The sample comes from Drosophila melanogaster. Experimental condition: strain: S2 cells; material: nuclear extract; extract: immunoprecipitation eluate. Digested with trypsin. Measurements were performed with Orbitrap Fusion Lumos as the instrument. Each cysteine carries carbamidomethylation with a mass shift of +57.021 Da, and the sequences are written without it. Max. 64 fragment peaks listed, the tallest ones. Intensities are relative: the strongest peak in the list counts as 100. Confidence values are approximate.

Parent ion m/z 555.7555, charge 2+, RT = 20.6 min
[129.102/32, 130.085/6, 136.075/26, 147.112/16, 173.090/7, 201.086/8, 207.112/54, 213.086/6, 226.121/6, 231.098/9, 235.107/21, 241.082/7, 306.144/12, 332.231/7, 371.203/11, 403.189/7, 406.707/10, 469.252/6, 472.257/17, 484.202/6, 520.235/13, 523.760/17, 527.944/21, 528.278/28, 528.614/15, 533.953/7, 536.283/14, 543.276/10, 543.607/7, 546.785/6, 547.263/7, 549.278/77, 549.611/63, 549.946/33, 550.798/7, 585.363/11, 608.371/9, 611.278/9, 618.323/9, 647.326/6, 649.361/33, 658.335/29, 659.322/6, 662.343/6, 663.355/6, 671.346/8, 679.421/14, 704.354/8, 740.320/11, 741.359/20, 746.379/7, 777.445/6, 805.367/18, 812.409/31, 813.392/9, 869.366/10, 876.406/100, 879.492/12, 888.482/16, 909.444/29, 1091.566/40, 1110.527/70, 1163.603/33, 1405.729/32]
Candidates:
1. AYAM[Oxidation]WTSHK | 0.99
Calculated monoisotopic mass: 1109.4964 Da
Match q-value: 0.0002
Neutral mass: 1109.496 Da
Assigned peaks:
- y1, 147.112
- y3, 371.203
- y4, 472.257
- y5, 658.335
- y6, 805.367
- y6^2+, 403.189
- y7, 876.406
- y8^2+, 520.235
- b2, 235.107
- b3, 306.144
- b6, 740.320
- y1-18, 129.102
- y1-17, 130.085
- y7-64, 812.409
- a2, 207.112
- precursor-64^2+, 523.760
- immonium Y, 136.075